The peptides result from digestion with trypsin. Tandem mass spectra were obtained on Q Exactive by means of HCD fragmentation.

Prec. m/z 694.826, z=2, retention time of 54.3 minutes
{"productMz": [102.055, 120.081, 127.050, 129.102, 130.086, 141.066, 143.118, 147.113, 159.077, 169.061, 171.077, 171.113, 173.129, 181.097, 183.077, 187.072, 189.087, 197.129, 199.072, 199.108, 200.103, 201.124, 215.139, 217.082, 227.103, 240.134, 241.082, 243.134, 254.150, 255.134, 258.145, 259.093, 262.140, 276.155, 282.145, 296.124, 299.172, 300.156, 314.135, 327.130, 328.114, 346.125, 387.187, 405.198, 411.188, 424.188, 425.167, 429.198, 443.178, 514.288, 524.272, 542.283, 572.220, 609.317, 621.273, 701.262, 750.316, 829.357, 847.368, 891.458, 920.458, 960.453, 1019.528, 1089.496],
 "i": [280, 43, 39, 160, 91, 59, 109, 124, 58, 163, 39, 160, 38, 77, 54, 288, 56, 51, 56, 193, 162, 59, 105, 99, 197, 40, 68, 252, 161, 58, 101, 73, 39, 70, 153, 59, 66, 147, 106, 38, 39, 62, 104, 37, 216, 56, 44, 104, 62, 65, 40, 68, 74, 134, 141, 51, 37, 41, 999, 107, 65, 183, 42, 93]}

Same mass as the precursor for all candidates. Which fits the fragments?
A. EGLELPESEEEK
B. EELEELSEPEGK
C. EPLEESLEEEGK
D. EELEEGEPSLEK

EGLELPESEEEK (A). Matched ions (b and y): 13 for A, 2 for B, 2 for C and 3 for D.

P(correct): 99%
Fragment ions:
102.055,a1+
129.102,y1-H2O+
130.086,y1-NH3+
143.118,int. GL-CO
147.113,y1+
159.077,a2+
169.061,b2-H2O+
171.113,int. GL
187.072,b2+
189.087,int. ES-CO
199.072,int. ES-H2O
199.108,int. PE-CO
215.139,int. LE-CO
217.082,int. ES
227.103,int. PE
241.082,int. EE-H2O
243.134,int. LE
258.145,y2-H2O+
259.093,int. EE
276.155,y2+
282.145,b3-H2O+
296.124,int. PES-H2O
300.156,b3+
314.135,int. PES
328.114,int. ESE-H2O
346.125,int. ESE
387.187,y3-H2O+
405.198,y3+
411.188,b4-H2O+
424.188,y7++
429.198,b4+
443.178,int. PESE
514.288,a5+
524.272,b5-H2O+
542.283,b5+
572.220,int. PESEE
621.273,y5+
701.262,int. PESEEE
750.316,y6+
829.357,y7-H2O+
847.368,y7+
960.453,y8+
1089.496,y9+